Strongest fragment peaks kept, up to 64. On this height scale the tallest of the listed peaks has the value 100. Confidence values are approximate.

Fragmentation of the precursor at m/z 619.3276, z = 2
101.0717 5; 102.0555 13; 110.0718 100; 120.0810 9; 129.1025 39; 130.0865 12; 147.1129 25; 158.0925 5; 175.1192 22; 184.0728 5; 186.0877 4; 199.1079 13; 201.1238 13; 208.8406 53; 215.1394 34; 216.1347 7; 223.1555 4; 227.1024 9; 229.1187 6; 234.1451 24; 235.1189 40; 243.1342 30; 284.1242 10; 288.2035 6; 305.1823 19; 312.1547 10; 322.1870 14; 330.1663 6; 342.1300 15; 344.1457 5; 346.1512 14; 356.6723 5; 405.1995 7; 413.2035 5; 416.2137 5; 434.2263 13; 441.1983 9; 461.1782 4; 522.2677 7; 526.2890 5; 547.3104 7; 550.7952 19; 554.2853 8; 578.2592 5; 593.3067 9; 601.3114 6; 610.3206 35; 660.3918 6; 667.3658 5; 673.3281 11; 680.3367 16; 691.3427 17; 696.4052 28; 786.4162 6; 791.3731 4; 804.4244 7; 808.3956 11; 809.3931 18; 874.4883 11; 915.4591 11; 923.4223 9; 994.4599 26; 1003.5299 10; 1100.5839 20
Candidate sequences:
- HPEDVLIEASK: 99%
Error: +4.5 ppm
Measured neutral mass: 1236.641 Da
Order taken from the database: D4-V5
Labelled peaks:
imm(E): 102.0555
imm(H): 110.0718
y_1-H2O+: 129.1025
y_1-NH3+: 130.0865
y_1+: 147.1129
int. PE-CO: 199.1079
int. IE-CO: 215.1394
y_2-H2O+: 216.1347
int. PE: 227.1024
y_2+: 234.1451
b_2+: 235.1189
int. IE: 243.1342
y_3+: 305.1823
y_6-NH3++: 322.1870
int. PED: 342.1300
int. EDV: 344.1457
b_3-H2O+: 346.1512
y_4-H2O+: 416.2137
y_4+: 434.2263
int. PEDV: 441.1983
b_4-H2O+: 461.1782
y_5+: 547.3104
y_10++: 550.7952
int. PEDVL: 554.2853
b_5+: 578.2592
prec-H2O++: 610.3206
y_6+: 660.3918
int. PEDVLI: 667.3658
b_6-H2O+: 673.3281
b_6+: 691.3427
b_7-H2O+: 786.4162
b_7+: 804.4244
y_8+: 874.4883
b_8-H2O+: 915.4591
y_9+: 1003.5299
y_10+: 1100.5839

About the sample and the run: The sample analysed here came from Macrostomum lignano. The digest was prepared with trypsin. Instrument: Q Exactive (fragmentation by HCD).